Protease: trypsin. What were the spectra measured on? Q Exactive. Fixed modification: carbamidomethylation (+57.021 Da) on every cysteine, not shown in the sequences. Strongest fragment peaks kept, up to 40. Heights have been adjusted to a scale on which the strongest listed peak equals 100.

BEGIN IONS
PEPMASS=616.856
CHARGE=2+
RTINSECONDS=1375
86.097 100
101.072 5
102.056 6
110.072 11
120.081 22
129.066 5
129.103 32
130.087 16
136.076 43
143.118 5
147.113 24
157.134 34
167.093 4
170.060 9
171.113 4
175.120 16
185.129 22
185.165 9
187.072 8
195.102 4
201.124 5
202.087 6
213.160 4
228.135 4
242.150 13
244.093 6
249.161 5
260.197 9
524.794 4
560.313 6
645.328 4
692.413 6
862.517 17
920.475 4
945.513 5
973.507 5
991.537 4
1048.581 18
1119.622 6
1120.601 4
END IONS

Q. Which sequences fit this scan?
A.
* LAGEGLFRELK [confident]

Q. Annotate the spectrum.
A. y1 (147.113), y2 (260.197), y5 (692.413), y7 (862.517), y9 (1048.581), y9 2+ (524.794), y10 (1119.622), y10 2+ (560.313), b2 (185.129), b3 (242.150), b9 (973.507), y1-H2O (129.103), y1-NH3 (130.087), a2 (157.134), a9 (945.513), int AG-CO (101.072), int AG (129.066), int GL-CO (143.118), int GL (171.113), int GE (187.072), int GEG (244.093), imm L/I (86.097), imm E (102.056), imm F (120.081)

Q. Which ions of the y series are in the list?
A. y1, y2, y5, y7, y9 and y10.

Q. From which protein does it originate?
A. Small ribosomal subunit protein bS21 (rpsU, A0A0K2GJ41), residues 21 to 31.